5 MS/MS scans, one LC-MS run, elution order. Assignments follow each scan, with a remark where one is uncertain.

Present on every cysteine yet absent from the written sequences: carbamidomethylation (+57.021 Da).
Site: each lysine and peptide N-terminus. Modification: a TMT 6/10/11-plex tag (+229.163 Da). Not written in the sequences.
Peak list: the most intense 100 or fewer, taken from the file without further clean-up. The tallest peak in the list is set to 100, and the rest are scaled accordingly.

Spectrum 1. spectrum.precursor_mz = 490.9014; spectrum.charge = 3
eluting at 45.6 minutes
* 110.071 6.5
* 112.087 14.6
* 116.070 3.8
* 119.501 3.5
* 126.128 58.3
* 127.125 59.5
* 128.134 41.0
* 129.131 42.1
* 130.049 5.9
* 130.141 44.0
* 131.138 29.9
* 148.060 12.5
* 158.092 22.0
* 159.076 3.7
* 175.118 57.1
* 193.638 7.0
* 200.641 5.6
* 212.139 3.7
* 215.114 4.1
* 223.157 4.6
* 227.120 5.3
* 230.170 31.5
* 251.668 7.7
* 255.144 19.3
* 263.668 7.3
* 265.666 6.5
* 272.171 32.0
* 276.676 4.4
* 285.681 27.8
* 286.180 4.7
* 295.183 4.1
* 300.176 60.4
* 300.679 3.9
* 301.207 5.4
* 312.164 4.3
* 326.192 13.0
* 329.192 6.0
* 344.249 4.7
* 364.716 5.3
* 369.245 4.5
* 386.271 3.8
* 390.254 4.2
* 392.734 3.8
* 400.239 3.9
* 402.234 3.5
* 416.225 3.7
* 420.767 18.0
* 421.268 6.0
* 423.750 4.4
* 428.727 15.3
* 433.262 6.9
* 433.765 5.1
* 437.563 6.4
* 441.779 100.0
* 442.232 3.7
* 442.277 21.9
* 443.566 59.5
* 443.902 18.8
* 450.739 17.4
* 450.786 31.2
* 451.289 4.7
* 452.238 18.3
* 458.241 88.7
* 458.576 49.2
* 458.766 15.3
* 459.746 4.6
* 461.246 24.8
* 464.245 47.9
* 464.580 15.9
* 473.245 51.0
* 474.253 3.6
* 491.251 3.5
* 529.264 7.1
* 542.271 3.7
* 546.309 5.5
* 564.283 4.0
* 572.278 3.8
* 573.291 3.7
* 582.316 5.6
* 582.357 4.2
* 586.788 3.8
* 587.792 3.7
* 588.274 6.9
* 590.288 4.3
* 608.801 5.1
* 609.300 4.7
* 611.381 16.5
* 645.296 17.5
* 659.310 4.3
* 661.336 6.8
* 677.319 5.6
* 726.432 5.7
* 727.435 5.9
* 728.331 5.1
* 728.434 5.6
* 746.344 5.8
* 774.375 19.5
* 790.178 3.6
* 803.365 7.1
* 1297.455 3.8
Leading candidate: RTT(ph)GTGDGSGPR
Probability correct: 60%
Runners-up: RT(ph)TGTGDGSGPR (confidence 40%)
Localization is not certain.
Protein match: Flagellar associated protein (CHLRE_03g144887v5, A0A2K3DV63)
Annotation for the first candidate:
imm(R-NH3) 112.087
tag reporter 126.128
tag reporter 127.125
tag reporter 128.134
tag reporter 129.131
tag reporter 130.141
tag reporter 131.138
y1-NH3+ 158.092
y1+ 175.118
b1++ 193.638
cleaved tag 230.170
y2-NH3+ 255.144
y2+ 272.171
b3-H3PO4++ 285.681
b3-H3PO4++ isotope 286.180
y3-NH3+ 312.164
y3+ 329.192
b5-H3PO4++ 364.716
b1+ 386.271
y4+ 416.225
b7-H3PO4++ 450.739
precursor-H3PO4+++ 458.241
precursor-H3PO4+++ isotope 458.576
y5+ 473.245
y6+ 588.274
y7+ 645.296
y8-H2O+ 728.331
y8+ 746.344
y9+ 803.365

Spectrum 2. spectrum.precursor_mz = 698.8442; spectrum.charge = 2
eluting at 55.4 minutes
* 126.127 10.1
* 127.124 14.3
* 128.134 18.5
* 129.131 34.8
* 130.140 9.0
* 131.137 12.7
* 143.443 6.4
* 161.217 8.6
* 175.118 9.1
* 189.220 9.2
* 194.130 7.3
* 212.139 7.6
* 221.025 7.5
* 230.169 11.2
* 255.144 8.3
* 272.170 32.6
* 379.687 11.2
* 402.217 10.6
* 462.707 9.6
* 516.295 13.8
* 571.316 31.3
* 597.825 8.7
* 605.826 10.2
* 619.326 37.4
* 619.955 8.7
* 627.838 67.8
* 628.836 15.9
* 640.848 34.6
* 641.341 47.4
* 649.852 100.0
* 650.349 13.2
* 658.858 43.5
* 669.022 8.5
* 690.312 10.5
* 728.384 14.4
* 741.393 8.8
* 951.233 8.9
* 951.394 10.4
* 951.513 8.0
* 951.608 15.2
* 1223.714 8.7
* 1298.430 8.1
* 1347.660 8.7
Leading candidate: GDRTS(ph)PTTPR
Probability correct: 90%
Runners-up: GDRT(ph)SPTTPR (confidence 5%)
Localization is not certain.
Calculated mass: 1395.6710 Da
Error: +2.0 ppm
Protein match: Uncharacterized protein (CHLRE_03g181100v5, A0A2K3DXS8)
Residues the ladder does not order: G1-D2, R3-S5, P6-T8
Annotation for the first candidate:
tag reporter 126.127
tag reporter 127.124
tag reporter 128.134
tag reporter 129.131
tag reporter 130.140
tag reporter 131.137
y1+ 175.118
cleaved tag 230.169
y2-NH3+ 255.144
y2+ 272.170
b2+ 402.217
y5+ 571.316
precursor-H3PO4++ 649.852
precursor-H3PO4++ isotope 650.349
b5-H3PO4+ 728.384
y7-H3PO4+ 741.393

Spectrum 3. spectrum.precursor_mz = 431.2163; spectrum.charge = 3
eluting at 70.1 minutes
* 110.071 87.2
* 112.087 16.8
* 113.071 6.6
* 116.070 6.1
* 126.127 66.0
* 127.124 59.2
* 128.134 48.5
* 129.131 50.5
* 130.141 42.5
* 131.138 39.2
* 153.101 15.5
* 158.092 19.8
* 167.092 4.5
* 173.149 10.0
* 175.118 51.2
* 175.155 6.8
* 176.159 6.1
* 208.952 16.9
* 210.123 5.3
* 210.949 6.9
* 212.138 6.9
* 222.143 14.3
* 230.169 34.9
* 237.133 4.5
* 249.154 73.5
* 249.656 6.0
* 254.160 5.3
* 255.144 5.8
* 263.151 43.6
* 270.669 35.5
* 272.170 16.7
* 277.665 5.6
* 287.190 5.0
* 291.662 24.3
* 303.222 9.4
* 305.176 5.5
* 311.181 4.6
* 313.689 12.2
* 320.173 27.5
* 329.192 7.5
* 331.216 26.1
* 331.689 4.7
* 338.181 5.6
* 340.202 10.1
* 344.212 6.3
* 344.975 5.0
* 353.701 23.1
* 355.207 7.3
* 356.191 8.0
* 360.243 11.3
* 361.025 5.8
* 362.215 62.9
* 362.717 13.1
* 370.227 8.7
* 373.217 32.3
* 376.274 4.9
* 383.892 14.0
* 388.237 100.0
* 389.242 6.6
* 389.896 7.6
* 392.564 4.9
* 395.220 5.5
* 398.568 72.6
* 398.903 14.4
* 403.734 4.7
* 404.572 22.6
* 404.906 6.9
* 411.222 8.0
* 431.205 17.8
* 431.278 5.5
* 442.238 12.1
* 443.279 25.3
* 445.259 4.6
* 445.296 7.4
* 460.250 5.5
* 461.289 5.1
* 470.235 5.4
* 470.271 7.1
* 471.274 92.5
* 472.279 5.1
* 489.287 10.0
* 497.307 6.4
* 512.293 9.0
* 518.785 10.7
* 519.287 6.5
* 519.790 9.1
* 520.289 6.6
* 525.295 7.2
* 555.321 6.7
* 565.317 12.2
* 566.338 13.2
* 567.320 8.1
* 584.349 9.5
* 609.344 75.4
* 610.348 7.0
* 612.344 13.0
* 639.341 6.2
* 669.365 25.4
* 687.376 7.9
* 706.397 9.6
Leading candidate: TGHGGLS(ph)PTR
Probability correct: 99%
Calculated mass: 1290.6285 Da
Error: -1.1 ppm
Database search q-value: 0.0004
Protein match: Uncharacterized protein (CHLRE_01g040600v5, A0A2K3E7E5)
Residues the ladder does not order: L6-S7, P8-T9
Annotation:
imm(H) 110.071
imm(R-NH3) 112.087
tag reporter 126.127
tag reporter 127.124
tag reporter 128.134
tag reporter 129.131
tag reporter 130.141
tag reporter 131.138
y1-NH3+ 158.092
y1+ 175.118
cleaved tag 230.169
b3++ 263.151
b4++ 291.662
a1+ 303.222
b5++ 320.173
b1+ 331.216
y3-H2O+ 355.207
y3-NH3+ 356.191
a2+ 360.243
b2-H2O+ 370.227
y3+ 373.217
b2+ 388.237
b2+ isotope 389.242
b7-H3PO4++ 411.222
y4-H3PO4+ 442.238
b3+ 525.295
y5-H3PO4+ 555.321
y6-H3PO4+ 612.344
b5+ 639.341
y7-H3PO4+ 669.365

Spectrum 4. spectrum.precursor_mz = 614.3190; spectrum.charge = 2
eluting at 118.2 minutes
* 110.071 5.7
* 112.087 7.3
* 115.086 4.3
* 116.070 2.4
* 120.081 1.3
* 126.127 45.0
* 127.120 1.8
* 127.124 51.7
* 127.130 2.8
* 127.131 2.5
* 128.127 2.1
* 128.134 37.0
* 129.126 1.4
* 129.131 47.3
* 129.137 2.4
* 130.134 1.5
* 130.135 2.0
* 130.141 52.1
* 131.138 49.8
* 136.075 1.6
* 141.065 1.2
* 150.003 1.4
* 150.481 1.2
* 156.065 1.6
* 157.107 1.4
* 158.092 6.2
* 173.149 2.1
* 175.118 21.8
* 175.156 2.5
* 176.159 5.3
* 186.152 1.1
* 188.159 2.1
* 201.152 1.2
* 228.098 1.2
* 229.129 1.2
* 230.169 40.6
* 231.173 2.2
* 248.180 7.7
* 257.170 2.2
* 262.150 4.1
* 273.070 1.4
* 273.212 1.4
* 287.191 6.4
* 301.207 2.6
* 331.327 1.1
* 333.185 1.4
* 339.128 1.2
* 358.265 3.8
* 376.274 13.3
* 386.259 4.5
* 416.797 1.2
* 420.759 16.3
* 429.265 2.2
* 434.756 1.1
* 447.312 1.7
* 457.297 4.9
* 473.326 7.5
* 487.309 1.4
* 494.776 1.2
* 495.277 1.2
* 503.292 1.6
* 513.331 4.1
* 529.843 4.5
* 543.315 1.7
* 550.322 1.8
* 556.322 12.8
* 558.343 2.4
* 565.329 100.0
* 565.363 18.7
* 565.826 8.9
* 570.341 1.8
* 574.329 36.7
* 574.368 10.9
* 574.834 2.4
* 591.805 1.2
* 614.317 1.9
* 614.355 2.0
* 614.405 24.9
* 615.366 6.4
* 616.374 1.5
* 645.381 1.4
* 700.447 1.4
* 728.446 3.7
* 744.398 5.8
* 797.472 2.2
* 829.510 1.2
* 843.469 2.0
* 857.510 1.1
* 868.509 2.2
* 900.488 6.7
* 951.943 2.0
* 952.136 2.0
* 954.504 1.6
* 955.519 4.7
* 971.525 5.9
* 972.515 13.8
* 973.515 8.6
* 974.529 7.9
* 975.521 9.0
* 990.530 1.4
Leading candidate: GVATGLS(ph)ASR
Probability correct: 99%
Calculated mass: 1226.6223 Da
Error: +0.9 ppm
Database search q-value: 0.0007
Protein match: PAS domain-containing protein (CHLRE_10g427850v5, A0A2K3D9L6)
Residues the ladder does not order: G5-L6
Annotation:
imm(R-NH3) 112.087
tag reporter 126.127
tag reporter 127.120
tag reporter 127.124
tag reporter 127.130
tag reporter 127.131
tag reporter 128.127
tag reporter 128.134
tag reporter 129.126
tag reporter 129.131
tag reporter 129.137
tag reporter 130.134
tag reporter 130.135
tag reporter 130.141
tag reporter 131.138
y1-H2O+ 157.107
y1-NH3+ 158.092
y1+ 175.118
cleaved tag 230.169
cleaved tag isotope 231.173
y2+ 262.150
b1+ 287.191
y3+ 333.185
a2+ 358.265
b2+ 386.259
b3+ 457.297
b4+ 558.343
precursor-H3PO4++ 565.329
precursor-H3PO4++ isotope 565.826
precursor++ 614.317
b6+ 728.446
y8-H3PO4+ 744.398
b7-H3PO4+ 797.472
y9-H3PO4+ 843.469
b8-H3PO4+ 868.509

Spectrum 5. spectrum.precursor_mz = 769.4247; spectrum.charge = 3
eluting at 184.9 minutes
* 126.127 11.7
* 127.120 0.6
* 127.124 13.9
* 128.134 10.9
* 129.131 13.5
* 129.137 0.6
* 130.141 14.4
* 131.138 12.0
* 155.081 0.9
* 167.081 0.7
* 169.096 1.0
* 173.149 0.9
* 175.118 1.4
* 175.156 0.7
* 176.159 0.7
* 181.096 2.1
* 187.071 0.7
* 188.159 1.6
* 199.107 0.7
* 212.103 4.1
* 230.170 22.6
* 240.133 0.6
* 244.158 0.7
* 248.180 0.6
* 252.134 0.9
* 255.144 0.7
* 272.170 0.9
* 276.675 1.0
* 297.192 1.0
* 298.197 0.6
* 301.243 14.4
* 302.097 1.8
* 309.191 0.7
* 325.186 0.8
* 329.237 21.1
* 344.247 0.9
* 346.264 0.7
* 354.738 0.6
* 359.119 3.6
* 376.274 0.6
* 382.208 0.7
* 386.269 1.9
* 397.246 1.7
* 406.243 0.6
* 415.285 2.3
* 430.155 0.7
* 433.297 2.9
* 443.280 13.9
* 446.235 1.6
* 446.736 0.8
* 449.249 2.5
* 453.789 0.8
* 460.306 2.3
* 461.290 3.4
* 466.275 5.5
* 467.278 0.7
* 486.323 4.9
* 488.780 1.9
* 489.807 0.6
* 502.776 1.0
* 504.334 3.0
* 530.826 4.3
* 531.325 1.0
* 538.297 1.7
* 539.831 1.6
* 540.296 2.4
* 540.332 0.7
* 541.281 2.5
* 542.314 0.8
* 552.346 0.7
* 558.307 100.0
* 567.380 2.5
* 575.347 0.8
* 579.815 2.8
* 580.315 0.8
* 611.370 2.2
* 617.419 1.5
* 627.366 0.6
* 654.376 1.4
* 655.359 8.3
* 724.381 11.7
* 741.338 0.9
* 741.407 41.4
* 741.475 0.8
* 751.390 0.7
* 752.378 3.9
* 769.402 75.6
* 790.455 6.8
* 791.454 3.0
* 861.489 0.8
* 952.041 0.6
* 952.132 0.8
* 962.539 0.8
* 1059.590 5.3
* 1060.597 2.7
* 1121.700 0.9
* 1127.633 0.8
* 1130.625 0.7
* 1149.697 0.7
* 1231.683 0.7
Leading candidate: RPS(ph)ALGLATAPTAPGGLPPPR
Probability correct: 90%
Calculated mass: 2305.2511 Da
Error: +0.5 ppm
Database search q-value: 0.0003
Protein match: Probable ubiquitin carboxyl-terminal hydrolase MINDY-4 (CHLRE_06g286600v5, A0A2K3DQ08)
Residues the ladder does not order: P2-G6, P14-L17
Annotation:
tag reporter 126.127
tag reporter 127.120
tag reporter 127.124
tag reporter 128.134
tag reporter 129.131
tag reporter 129.137
tag reporter 130.141
tag reporter 131.138
y1+ 175.118
cleaved tag 230.170
y2-NH3+ 255.144
y2+ 272.170
b3-H3PO4++ 276.675
b1+ 386.269
b6-H3PO4++ 397.246
b6++ 446.235
b6++ isotope 446.736
y4-NH3+ 449.249
b7-H3PO4++ 453.789
y4+ 466.275
y4+ isotope 467.278
b7++ 502.776
b8++ 538.297
b9-H3PO4++ 539.831
b9-H3PO4++ isotope 540.332
b3-H3PO4+ 552.346
b10-H3PO4++ 575.347
b9-H2O++ 579.815
b9-H2O++ isotope 580.315
y8+ 790.455
y8+ isotope 791.454
y9+ 861.489
y10+ 962.539
y11+ 1059.590
y11+ isotope 1060.597
y12+ 1130.625
b10-H3PO4+ 1149.697
y13+ 1231.683

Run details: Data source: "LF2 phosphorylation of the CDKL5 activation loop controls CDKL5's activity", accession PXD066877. The sample was taken from Chlamydomonas reinhardtii. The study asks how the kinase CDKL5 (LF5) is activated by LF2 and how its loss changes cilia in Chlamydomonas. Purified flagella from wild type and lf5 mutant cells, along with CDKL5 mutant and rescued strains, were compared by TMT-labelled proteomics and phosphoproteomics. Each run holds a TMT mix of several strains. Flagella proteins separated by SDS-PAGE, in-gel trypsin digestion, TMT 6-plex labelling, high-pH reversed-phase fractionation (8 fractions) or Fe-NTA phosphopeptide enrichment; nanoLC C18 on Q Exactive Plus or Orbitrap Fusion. Sample conditions: method: TMT 6-plex, Q Exactive Plus. Proteolysis: trypsin. Peptides were fragmented with HCD.